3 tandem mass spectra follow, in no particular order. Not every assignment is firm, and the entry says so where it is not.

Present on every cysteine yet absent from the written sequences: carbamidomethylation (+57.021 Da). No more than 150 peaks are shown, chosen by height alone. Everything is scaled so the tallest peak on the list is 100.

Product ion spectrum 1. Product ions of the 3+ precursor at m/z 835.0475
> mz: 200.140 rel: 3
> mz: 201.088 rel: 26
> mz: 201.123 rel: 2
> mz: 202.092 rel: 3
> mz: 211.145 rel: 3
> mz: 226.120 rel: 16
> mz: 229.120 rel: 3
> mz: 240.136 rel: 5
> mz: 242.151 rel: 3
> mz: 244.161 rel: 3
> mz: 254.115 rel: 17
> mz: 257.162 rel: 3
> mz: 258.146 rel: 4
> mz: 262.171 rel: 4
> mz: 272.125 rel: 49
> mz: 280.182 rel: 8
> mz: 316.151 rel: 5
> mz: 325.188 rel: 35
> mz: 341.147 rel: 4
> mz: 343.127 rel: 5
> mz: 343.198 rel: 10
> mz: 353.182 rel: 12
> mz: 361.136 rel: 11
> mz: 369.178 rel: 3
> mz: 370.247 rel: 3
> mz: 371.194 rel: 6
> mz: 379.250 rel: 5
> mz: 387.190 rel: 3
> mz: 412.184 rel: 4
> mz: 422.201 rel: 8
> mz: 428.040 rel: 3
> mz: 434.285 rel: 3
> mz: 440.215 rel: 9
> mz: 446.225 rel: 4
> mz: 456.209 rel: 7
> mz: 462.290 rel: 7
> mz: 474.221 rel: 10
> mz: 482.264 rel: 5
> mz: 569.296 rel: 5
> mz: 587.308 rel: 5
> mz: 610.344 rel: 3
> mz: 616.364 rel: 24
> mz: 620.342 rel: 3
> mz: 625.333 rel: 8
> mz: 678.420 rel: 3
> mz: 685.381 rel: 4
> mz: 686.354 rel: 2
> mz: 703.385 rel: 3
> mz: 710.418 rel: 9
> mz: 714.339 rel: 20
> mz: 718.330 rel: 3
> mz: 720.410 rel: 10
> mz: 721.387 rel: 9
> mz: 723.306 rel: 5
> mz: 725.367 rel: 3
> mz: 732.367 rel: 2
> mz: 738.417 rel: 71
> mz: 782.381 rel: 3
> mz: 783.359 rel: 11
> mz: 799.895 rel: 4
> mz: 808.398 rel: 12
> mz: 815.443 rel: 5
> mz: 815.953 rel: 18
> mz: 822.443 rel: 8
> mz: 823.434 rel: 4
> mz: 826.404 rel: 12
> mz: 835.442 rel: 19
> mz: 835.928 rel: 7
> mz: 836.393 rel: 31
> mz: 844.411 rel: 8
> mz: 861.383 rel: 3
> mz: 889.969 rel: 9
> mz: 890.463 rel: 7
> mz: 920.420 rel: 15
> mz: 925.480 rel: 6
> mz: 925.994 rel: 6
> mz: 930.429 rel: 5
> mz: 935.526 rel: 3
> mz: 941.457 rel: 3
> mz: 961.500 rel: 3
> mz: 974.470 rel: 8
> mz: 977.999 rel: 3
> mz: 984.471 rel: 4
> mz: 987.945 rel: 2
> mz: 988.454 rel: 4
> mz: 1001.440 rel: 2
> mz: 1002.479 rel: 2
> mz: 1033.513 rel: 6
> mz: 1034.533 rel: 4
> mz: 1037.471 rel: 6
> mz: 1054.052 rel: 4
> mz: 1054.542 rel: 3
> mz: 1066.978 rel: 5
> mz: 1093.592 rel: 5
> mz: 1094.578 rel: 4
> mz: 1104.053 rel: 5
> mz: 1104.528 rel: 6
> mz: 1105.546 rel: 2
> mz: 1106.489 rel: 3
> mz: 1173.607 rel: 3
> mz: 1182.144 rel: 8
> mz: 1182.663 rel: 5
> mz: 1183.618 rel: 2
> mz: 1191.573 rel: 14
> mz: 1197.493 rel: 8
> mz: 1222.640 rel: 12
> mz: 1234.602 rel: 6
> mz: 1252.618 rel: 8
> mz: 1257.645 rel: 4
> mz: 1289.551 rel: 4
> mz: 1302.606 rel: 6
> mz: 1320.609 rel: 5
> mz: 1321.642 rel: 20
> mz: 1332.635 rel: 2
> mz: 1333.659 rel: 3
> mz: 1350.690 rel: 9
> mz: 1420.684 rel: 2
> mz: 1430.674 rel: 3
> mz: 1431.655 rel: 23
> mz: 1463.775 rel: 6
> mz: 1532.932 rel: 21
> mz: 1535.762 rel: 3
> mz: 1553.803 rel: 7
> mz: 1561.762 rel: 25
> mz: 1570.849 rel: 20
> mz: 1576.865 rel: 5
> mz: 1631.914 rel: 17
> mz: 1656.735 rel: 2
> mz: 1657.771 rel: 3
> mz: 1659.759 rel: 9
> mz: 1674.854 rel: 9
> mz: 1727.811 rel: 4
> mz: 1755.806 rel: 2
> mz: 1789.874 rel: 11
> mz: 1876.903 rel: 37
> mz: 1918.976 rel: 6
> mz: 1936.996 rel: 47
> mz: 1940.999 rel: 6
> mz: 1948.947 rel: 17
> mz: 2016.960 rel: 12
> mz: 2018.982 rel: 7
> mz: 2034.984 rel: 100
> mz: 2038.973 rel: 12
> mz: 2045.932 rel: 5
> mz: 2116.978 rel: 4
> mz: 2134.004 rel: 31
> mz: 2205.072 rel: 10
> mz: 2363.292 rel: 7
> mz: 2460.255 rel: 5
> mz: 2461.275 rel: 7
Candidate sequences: {"EAAVSASDILQESAIHS(ph)PGT(ph)VEK(+4)": "99%"}
Formula: C99H161[2H]4N27O44P2 | Monoisotopic mass: 2502.1230 Da | Explained intensity: 38% | Bond coverage: 10 of 22 | Source protein: Protein CUSTOS (CUSTOS, Q96C57) | Measured neutral mass: 2502.121 Da
Identified fragments:
201.088  b2
201.123  DI-CO internal
202.092  b2 iso1
229.120  DI internal
240.136  AVS-H2O internal
242.151  LQ internal
254.115  b3-H2O
258.146  AVS internal
262.171  y2-H2O
272.125  b3
280.182  y2
316.151  SDI internal
343.198  a4
353.182  b4-H2O
361.136  SASD internal
371.194  b4
379.250  y3
387.190  ASDI internal
440.215  b5-H2O
462.290  y4-H3PO4
616.364  y6-H3PO4
714.339  y6
783.359  y7-H3PO4
826.404  b9-H2O
844.411  b9
920.420  y8-H3PO4
974.470  y18-H3PO4 2+
987.945  y17 2+
988.454  y17 2+ iso1
1033.513  y9-H3PO4
1066.978  y19 2+
1191.573  y11-H3PO4
1289.551  y11
1320.609  y12-H3PO4
1561.762  y14-H3PO4
1674.854  y15-H3PO4
1755.806  y15-NH3
1789.874  y16-H3PO4
1876.903  y17-H3PO4
2034.984  y19-H3PO4
2045.932  y18
2205.072  y21-H3PO4

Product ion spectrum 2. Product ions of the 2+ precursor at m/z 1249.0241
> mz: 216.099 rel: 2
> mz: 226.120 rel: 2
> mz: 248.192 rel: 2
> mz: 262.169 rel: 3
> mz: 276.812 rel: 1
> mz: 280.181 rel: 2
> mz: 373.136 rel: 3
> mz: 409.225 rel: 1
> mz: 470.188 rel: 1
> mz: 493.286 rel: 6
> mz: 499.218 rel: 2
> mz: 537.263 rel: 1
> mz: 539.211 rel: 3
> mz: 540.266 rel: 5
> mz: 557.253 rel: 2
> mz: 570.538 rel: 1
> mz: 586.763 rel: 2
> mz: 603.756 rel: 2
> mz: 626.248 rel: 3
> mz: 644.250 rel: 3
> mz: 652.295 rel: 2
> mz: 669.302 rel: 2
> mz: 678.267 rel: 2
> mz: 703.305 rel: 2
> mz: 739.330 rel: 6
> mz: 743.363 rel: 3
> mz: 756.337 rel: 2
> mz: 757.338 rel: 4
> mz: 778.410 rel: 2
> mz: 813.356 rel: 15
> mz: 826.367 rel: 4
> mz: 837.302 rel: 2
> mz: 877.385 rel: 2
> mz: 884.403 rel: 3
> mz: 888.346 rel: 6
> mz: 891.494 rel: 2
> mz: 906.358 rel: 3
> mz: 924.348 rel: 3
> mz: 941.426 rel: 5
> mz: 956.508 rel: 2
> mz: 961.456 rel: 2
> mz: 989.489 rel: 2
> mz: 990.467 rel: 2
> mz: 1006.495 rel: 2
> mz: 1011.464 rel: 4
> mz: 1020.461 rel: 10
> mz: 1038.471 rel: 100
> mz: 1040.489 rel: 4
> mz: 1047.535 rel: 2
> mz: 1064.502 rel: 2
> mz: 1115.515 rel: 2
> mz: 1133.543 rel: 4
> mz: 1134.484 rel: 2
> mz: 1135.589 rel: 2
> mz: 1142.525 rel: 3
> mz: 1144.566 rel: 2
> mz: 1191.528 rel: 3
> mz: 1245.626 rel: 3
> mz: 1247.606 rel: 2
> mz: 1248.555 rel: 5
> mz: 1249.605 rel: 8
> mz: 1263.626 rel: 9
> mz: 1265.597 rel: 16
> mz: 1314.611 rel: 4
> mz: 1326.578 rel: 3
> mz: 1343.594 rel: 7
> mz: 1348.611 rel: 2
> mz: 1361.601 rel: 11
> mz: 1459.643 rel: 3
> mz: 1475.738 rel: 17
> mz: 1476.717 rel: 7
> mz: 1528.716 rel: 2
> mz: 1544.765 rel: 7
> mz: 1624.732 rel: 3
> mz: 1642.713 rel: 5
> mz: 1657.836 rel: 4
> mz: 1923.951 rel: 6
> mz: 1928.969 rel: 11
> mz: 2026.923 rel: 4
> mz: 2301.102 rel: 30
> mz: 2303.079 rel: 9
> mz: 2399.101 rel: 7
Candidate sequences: {"SS(ph)DTPSSLS(ph)PLNLPGAGSEMEEK(+4)": "35%", "S(ph)SDTPSSLS(ph)PLNLPGAGSEMEEK(+4)": "35%", "SSDT(ph)PSSLS(ph)PLNLPGAGSEMEEK(+4)": "30%"}
These differ only in where the modification sits.
Source protein: Capping protein-inhibiting regulator of actin dynamics (CRACD, Q6ZU35) | Measured neutral mass: 2496.034 Da
Identified fragments under the best match:
216.099  AGS internal
226.120  PGA internal
262.169  y2-H2O
280.181  y2
373.136  b4-H3PO4
409.225  y3
470.188  b5-H3PO4
499.218  PGAGSE internal
540.266  y4
644.250  b7-H3PO4
669.302  y5
756.337  y6
757.338  b8-H3PO4
813.356  y7
837.302  b8-H2O
884.403  y8
924.348  b9-H3PO4
941.426  y9
1020.461  y10-H2O
1038.471  y10
1064.502  y20 2+
1133.543  y11-H2O
1134.484  b11-H3PO4
1265.597  y12
1361.601  b13-H3PO4
1475.738  y14
1544.765  y15-H3PO4
1624.732  y15-H2O
1642.713  y15
1657.836  y16-H3PO4
1928.969  y19-H3PO4
2026.923  y19

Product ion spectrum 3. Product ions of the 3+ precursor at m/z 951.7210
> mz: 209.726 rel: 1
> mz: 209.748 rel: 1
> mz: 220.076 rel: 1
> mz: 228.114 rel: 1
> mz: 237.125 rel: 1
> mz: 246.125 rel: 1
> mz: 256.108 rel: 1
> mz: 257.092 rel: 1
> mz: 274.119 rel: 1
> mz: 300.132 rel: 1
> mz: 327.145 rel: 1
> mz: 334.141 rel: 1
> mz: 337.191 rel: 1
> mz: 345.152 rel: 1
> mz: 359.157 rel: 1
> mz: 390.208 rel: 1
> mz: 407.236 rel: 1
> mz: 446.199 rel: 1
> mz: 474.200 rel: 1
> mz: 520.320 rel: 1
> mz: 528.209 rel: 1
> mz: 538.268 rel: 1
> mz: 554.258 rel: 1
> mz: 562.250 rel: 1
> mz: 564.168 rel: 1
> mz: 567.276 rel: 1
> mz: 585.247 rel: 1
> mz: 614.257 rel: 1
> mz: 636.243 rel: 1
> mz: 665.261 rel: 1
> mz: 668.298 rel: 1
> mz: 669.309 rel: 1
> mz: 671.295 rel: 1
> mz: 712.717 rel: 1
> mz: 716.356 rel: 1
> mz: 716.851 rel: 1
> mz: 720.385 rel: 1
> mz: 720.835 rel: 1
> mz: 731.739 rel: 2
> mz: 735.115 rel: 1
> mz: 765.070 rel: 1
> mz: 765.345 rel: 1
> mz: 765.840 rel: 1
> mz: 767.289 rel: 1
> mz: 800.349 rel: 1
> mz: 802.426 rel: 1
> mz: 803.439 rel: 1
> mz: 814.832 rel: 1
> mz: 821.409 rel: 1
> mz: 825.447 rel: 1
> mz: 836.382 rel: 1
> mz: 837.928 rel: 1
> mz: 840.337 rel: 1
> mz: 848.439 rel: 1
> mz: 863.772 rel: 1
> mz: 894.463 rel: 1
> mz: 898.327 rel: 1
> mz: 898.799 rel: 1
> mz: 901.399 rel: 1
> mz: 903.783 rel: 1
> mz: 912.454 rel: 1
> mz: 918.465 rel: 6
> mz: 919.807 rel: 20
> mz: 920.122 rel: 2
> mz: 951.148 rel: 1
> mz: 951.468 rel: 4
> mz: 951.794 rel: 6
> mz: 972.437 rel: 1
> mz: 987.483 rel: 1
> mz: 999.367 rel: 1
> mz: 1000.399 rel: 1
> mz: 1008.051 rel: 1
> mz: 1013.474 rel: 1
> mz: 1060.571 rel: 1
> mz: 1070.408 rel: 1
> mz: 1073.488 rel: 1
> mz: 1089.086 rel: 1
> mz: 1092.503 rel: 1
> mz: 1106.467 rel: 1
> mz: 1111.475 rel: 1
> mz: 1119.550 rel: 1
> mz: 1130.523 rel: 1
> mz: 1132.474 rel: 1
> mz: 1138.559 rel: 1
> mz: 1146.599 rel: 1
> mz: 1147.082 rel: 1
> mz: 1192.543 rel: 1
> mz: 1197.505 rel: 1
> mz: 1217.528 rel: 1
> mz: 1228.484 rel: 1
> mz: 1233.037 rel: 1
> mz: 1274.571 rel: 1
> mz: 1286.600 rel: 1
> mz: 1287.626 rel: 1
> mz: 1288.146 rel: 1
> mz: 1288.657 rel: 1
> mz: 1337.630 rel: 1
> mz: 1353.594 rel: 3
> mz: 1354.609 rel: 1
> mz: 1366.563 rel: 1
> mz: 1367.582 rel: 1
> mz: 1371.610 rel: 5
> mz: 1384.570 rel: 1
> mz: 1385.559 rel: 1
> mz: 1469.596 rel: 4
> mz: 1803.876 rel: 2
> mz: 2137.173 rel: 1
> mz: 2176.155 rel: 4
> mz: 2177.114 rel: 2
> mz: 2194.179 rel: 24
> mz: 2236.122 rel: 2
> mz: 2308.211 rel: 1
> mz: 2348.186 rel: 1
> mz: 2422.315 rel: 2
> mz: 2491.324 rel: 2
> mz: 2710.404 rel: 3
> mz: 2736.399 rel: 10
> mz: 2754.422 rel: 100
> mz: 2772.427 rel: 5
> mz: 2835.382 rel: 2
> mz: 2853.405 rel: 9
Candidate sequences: {"WSAEASGK(+4)PS(ph)PSDPGSGTATMMNSS(ph)SR(+6)": "10%", "WSAEASGK(+4)PS(ph)PSDPGSGTATMMNSSS(ph)R(+6)": "10%", "WSAEASGK(+4)PS(ph)PSDPGSGTATMMNS(ph)SSR(+6)": "10%", "WSAEASGK(+4)PS(ph)PSDPGSGTAT(ph)MMNSSSR(+6)": "5%"}
These differ only in where the modification sits.
Measured neutral mass: 2852.141 Da
Identified fragments under the best match:
246.125  a2
256.108  b2-H2O
274.119  b2
327.145  b3-H2O
337.191  y3-H3PO4
345.152  b3
474.200  b4
538.268  y5-H3PO4
614.257  b6-H2O
636.243  y5
669.309  y6-H3PO4
720.835  b15-H3PO4 2+
767.289  y6
800.349  y7-H3PO4
821.409  b8
898.327  y7
901.399  y8-H3PO4
918.465  b9
972.437  y9-H3PO4
987.483  b10-H3PO4
999.367  y8
1070.408  y9
1073.488  y10-H3PO4
1130.523  y11-H3PO4
1217.528  y12-H3PO4
1228.484  y11
1274.571  y13-H3PO4
1286.600  b13-H3PO4
1366.563  b13-H2O
1371.610  y14-H3PO4
1384.570  b13
1469.596  y14

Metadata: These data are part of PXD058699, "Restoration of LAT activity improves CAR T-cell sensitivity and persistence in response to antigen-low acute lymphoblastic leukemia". The sample was taken from Homo sapiens. SDS/TCEP lysis, SP3 digestion with Lys-C/trypsin, TiO2 then Fe-NTA phosphopeptide enrichment, high-pH C18 fractionation into 12 concatenated fractions; SILAC (light/medium/heavy) analysed on Q Exactive HF-X. Digest: trypsin. The mass spectrometer used for acquisition was Q Exactive HF-X. Note that fragments of known charge are reported as if singly charged.